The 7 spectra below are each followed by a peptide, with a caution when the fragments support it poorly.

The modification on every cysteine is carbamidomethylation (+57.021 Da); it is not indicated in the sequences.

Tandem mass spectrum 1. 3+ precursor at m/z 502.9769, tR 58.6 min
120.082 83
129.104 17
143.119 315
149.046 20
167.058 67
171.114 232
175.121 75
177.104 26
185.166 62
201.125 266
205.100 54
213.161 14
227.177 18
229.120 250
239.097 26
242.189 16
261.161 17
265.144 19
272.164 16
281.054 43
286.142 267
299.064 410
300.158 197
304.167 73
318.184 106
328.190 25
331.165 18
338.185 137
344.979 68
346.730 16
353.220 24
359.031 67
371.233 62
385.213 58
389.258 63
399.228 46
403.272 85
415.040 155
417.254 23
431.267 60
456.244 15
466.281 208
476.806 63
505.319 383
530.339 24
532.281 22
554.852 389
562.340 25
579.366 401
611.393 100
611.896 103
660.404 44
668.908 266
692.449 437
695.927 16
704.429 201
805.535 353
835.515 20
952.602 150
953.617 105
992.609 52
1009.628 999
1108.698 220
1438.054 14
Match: VADLVGFLLLKYR
Match probability: 99%
Modifications: none
Chemical formula: C73H119N17O17
Precursor neutral mass: 1505.909 Da
Identified fragments:
ion	m/z
immonium F	120.08
a(2)	143.12
b(2)	171.11
y(1)	175.12
internal-GF-CO	177.10
internal-LV-CO	185.17
internal-DL-CO	201.13
internal-GF	205.10
internal-LV	213.16
internal-LL	227.18
internal-DL	229.12
internal-LK	242.19
internal-FL	261.16
b(3)	286.14
internal-ADL	300.16
internal-VGF	304.17
internal-GFL	318.18
internal-DLV	328.19
y(2)	338.19
y(5)++	346.73
a(4)	371.23
internal-DLVG	385.21
b(4)	399.23
y(6)++	403.27
internal-LVGF	417.25
internal-GFLL	431.27
y(3)	466.28
y(7)++	476.81
y(8)++	505.32
y(9)++	554.85
y(4)-NH3	562.34
y(4)	579.37
y(10)++	611.39
y(10)++ isotope	611.90
y(11)++	668.91
y(5)	692.45
y(12)++	704.43
y(6)	805.54
y(7)	952.60
y(8)-NH3	992.61
y(8)	1009.63
y(9)	1108.70

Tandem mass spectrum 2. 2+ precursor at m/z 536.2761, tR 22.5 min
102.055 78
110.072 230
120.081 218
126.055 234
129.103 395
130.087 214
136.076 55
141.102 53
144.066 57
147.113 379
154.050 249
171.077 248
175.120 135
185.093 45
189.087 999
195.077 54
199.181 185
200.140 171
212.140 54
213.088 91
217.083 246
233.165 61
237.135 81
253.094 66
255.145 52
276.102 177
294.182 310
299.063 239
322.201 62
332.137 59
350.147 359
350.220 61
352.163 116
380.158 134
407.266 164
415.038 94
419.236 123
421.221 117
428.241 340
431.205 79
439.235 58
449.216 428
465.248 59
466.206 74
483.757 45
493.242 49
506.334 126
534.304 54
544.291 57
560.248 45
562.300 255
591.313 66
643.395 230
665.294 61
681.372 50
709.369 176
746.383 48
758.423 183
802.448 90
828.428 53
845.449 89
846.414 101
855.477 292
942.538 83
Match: SEPN[Deamidated]HVIFK
Match probability: 99%
Modifications: deamidation on N4
Chemical formula: C49H74N12O15
Precursor neutral mass: 1070.538 Da
Identified fragments:
ion	m/z
immonium E	102.06
immonium H	110.07
immonium F	120.08
y(1)-H2O	129.10
y(1)-NH3	130.09
y(1)	147.11
internal-PN[Deamidated]-CO	185.09
a(2)	189.09
internal-PN[Deamidated]	213.09
b(2)	217.08
internal-HV	237.14
internal-N[Deamidated]H	253.09
y(2)	294.18
y(5)++	322.20
internal-PN[Deamidated]H	350.15
internal-HVI	350.22
internal-N[Deamidated]HV	352.16
y(3)	407.27
y(7)++	428.24
internal-PN[Deamidated]HV	449.22
internal-N[Deamidated]HVI	465.25
y(8)-H2O++	483.76
y(4)	506.33
internal-PN[Deamidated]HVI	562.30
y(5)	643.40
b(6)	665.29
internal-PN[Deamidated]HVIF	709.37
y(6)	758.42
y(7)	855.48

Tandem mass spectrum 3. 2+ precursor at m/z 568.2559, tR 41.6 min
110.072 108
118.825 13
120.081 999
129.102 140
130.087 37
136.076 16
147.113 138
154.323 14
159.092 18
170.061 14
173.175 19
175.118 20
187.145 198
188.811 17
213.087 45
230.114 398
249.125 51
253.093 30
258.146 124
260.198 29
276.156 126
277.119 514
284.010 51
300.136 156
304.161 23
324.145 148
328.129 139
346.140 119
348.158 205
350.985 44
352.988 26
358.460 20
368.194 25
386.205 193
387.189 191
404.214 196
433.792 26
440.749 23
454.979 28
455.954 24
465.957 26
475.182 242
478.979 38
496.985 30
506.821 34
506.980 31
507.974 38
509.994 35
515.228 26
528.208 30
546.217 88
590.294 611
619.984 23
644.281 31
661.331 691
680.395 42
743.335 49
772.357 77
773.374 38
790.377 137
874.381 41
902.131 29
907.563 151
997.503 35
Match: [Gln->pyro-Glu]-QSFEAWQEK
Match probability: 99%
Modifications: cyclisation to pyroglutamate on the N-terminus
Chemical formula: C52H70N12O17
Precursor neutral mass: 1134.497 Da
Identified fragments:
ion	m/z
immonium F	120.08
y(1)-H2O	129.10
y(1)-NH3	130.09
y(1)	147.11
immonium W	159.09
internal-FE-CO	249.13
y(2)-H2O	258.15
y(2)	276.16
internal-FE	277.12
b(3)-H2O	328.13
b(3)	346.14
internal-FEA	348.16
y(3)-H2O	386.21
y(3)-NH3	387.19
y(3)	404.21
b(4)	475.18
internal-EAWQ	515.23
b(5)-H2O	528.21
b(5)	546.22
y(4)	590.29
y(5)	661.33
y(6)-H2O	772.36
y(6)	790.38

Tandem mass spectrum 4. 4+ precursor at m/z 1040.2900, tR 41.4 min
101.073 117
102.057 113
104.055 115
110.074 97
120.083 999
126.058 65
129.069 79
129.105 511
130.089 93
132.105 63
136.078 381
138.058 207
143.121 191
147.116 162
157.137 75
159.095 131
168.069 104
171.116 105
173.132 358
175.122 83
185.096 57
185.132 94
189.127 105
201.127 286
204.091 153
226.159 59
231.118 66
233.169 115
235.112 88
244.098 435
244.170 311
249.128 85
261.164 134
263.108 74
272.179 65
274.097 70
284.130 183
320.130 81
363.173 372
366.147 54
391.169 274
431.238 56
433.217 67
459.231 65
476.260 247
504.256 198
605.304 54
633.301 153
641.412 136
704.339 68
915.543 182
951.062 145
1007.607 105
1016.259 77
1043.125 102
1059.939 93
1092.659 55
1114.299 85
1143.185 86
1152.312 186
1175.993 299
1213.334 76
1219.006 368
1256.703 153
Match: AGDFLEANYMNLQRSYTVAIAGYALAQMGRLKGPLLNK
Match probability: 60%
Other contenders: anything else, 40%
Precursor neutral mass: 4157.131 Da
Identified fragments:
ion	m/z
a(2)	101.07
immonium E	102.06
immonium M	104.06
immonium F	120.08
b(2)	129.07
y(1)-H2O	129.11
y(1)-NH3	130.09
immonium Y	136.08
y(1)	147.12
b(3)	244.10
y(4)++	244.17
y(2)	261.16
internal-GDF	320.13
a(4)	363.17
b(4)	391.17
internal-GDFL	433.22
a(5)	476.26
b(5)	504.26
a(6)	605.30
b(6)	633.30
y(6)	641.41
b(7)	704.34
y(17)++	915.54
y(18)++	951.06
y(19)++	1007.61
y(28)+++	1016.26
y(20)++	1043.13
y(29)+++	1059.94
y(21)++	1092.66
y(30)+++	1114.30
y(22)++	1143.19
y(31)+++	1152.31
y(32)+++	1175.99
y(33)+++	1219.01
y(34)+++	1256.70

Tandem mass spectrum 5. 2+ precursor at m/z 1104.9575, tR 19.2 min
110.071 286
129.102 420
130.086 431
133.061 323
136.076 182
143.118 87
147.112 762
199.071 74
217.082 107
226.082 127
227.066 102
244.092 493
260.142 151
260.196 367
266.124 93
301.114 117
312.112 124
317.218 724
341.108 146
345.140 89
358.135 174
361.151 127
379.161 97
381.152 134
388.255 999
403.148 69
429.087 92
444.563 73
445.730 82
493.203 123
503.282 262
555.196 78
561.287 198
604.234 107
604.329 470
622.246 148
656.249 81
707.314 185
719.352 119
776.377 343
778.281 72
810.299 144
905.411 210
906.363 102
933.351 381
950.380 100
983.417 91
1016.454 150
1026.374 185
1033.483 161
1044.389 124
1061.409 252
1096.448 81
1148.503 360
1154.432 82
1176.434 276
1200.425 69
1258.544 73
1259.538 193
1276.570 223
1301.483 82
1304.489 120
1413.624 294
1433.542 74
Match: [Carbamyl]-DQGGYTMHQDQEGDTDAGLK
Match probability: 99%
Modifications: carbamylation on the N-terminus
Chemical formula: C88H133N27O38S
Precursor neutral mass: 2207.900 Da
Identified fragments:
ion	m/z
immonium H	110.07
y(1)-H2O	129.10
y(1)-NH3	130.09
immonium Y	136.08
y(1)	147.11
internal-DT-H2O	199.07
internal-DT	217.08
internal-QD	244.09
y(2)	260.20
internal-HQ	266.12
y(3)	317.22
internal-TDAG	345.14
internal-GGYT	379.16
internal-HQD	381.15
y(4)	388.26
internal-EGDT	403.15
y(5)	503.28
y(6)	604.33
y(13)++	707.31
y(7)	719.35
y(8)	776.38
b(7)-H2O	778.28
y(9)	905.41
b(8)	933.35
y(10)-NH3	1016.45
y(10)	1033.48
b(9)-NH3	1044.39
b(9)	1061.41
parent-NH3++	1096.45
y(11)	1148.50
b(10)	1176.43
y(12)-H2O	1258.54
y(12)-NH3	1259.54
y(12)	1276.57
b(11)	1304.49
y(13)	1413.62
b(12)	1433.54

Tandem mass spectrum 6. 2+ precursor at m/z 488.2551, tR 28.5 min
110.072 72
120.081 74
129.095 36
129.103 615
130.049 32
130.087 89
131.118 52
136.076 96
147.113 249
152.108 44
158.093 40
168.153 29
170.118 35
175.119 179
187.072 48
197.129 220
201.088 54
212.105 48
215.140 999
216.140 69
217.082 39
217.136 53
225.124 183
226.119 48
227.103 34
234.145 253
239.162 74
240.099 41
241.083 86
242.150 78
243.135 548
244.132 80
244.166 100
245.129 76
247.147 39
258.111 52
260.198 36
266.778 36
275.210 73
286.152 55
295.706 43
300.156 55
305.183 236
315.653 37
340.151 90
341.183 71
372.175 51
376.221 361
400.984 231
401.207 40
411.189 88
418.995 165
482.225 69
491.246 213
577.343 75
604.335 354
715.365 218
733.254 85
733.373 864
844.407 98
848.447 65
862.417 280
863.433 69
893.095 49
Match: LQ[Deamidated]ELDAASK
Match probability: 99%
Modifications: deamidation on Q2
Chemical formula: C41H70N10O17
Precursor neutral mass: 974.496 Da
Identified fragments:
ion	m/z
y(1)-H2O	129.10
y(1)-NH3	130.09
y(1)	147.11
internal-DA	187.07
a(2)	215.14
b(2)-H2O	225.12
y(2)	234.15
b(2)	243.14
internal-DAA	258.11
internal-LDA	300.16
y(3)	305.18
b(3)	372.18
y(4)	376.22
y(5)	491.25
y(6)	604.34
y(7)-H2O	715.37
y(7)	733.37
y(8)-H2O	844.41
y(8)	862.42

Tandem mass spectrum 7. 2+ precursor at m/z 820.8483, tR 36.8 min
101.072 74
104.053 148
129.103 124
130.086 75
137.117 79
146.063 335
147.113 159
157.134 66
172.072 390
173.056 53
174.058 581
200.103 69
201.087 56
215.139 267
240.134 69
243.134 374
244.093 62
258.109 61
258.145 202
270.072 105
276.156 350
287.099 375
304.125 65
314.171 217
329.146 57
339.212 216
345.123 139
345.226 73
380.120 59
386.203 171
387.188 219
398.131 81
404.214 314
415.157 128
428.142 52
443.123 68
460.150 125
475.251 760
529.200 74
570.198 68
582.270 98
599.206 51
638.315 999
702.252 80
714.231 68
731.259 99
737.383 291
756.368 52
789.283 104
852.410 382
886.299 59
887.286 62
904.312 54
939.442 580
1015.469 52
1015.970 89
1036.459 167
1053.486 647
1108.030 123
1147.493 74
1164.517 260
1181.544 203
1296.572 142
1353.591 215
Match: [Acetyl]-MNGDQNSDVYAQEK
Match probability: 99%
Modifications: acetylation on the N-terminus
Chemical formula: C66H101N19O28S
Precursor neutral mass: 1639.682 Da
Identified fragments:
ion	m/z
immonium Q	101.07
immonium M	104.05
y(1)-H2O	129.10
y(1)-NH3	130.09
a(1)	146.06
y(1)	147.11
internal-NG	172.07
internal-GD	173.06
b(1)	174.06
internal-AQ	200.10
internal-DQ	244.09
internal-QE	258.11
y(2)-H2O	258.15
y(2)	276.16
internal-NGD	287.10
internal-AQE	329.15
b(3)	345.12
y(3)-H2O	386.20
y(3)-NH3	387.19
y(3)	404.21
internal-NGDQ	415.16
b(4)-NH3	443.12
b(4)	460.15
y(4)	475.25
b(5)-H2O	570.20
y(10)-H2O++	582.27
y(5)	638.32
b(6)	702.25
y(6)	737.38
b(7)	789.28
y(7)	852.41
b(8)-H2O	886.30
b(8)-NH3	887.29
b(8)	904.31
y(8)	939.44
y(9)-NH3	1036.46
y(9)	1053.49
y(10)-NH3	1164.52
y(10)	1181.54
y(11)	1296.57
y(12)	1353.59

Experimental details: The biological material was derived from Homo sapiens. Enzyme: trypsin. Tandem mass spectra were obtained by HCD.